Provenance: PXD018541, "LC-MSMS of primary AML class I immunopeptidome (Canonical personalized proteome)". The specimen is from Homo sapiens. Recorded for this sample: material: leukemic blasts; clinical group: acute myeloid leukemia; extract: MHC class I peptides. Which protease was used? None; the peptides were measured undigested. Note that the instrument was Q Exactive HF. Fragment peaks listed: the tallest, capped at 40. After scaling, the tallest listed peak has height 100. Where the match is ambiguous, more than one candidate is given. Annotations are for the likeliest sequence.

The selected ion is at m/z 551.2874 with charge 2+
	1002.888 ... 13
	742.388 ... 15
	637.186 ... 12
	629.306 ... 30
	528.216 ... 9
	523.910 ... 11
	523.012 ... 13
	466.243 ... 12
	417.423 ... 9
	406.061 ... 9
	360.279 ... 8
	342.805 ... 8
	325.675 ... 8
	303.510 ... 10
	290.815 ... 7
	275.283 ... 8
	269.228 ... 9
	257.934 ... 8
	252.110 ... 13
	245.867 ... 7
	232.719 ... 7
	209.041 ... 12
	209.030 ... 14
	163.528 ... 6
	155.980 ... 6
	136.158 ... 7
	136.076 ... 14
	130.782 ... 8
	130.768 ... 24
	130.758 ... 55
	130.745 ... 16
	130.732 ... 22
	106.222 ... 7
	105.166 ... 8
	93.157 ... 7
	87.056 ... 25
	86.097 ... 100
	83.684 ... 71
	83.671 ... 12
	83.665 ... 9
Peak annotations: 86.097 -> immonium L/I | 87.056 -> a1 | 136.076 -> immonium Y | 252.110 -> b2 | 466.243 -> b4 | 629.306 -> b5 | 742.388 -> b6
First choice: NHTIYINNL
Assignment confidence: 0.95
PTMs: none | Formula: C49H76N14O15 | Calculated monoisotopic mass: 1100.5615 Da | Precursor mass error: -1.1 ppm | Matched intensity: 32% | Organism: Homo sapiens